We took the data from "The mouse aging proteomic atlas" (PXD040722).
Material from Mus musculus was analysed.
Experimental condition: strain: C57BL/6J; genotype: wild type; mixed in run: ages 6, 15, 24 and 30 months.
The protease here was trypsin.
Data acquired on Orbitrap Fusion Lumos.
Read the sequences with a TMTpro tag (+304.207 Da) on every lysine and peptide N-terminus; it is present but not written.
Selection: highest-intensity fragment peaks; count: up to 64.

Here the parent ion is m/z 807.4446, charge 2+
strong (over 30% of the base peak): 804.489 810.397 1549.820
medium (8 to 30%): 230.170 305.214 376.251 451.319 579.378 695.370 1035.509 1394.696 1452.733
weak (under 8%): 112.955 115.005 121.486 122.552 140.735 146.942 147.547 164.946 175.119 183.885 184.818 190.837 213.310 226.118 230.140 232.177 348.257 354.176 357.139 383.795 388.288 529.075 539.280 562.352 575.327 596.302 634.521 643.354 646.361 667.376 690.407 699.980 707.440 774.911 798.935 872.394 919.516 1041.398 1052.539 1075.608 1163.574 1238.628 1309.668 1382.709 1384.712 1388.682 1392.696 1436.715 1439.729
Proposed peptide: AM[Dioxidation]GVDPQQK, probability 0.90
Modifications: dioxidation on M2
Backbone bonds with an ion: 8 of 8
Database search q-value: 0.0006
Protein's organism: Mus musculus
Interpreted peaks:
  451.319 y1
  579.378 y2
  707.440 y3
  804.489 y4
  919.516 y5
  1075.608 y7
  1238.628 y8
  376.251 b1
  539.280 b2
  596.302 b3
  695.370 b4
  810.397 b5
  1035.509 b7
  1163.574 b8
  562.352 y2-NH3
  690.407 y3-NH3
  348.257 a1
  667.376 a4
  798.935 parent-NH3^2
  226.118 int(PQ)
  354.176 int(PQQ)
  305.214 tag ion